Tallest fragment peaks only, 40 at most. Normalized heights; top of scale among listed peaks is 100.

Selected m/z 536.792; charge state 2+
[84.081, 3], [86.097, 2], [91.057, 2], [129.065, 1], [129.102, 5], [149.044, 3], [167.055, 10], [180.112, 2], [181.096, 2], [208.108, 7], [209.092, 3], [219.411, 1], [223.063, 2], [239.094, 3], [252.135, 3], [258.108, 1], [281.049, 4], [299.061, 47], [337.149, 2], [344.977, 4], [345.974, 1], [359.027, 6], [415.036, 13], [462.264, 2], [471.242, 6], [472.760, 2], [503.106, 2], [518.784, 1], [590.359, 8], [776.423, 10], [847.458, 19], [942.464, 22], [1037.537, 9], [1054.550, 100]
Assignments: {"847.458": "y8", "776.423": "y7", "590.359": "y5", "208.108": "b2-H2O", "471.242": "b9++", "84.081": "immonium K-NH3", "209.092": "b2-NH3", "472.760": "y9++", "86.097": "immonium L/I", "462.264": "y4", "337.149": "b4-NH3"}
What it could be:
1. QPAGEKRSSL (confidence 0.99)
Formula: C44H77N15O16; Calculated mass: 1071.5673 Da; Explained intensity: 21%; Bond coverage: 6 of 9; Protein match: Dynein axonemal assembly factor 9 (DNAAF9, Q5TEA3); Protein positions: 686-695; Organism: Homo sapiens; Precursor neutral mass: 1071.569 Da

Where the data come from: In terms of species, the sample is from Homo sapiens. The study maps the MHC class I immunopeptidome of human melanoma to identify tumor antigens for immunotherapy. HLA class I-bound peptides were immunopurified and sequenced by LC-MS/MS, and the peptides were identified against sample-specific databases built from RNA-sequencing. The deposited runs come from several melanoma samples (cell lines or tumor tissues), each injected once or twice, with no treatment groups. Experimental condition: extract: MHC class I immunoprecipitated peptides. The workflow contained no protease digestion step. Mass spectrometer: orbitrap.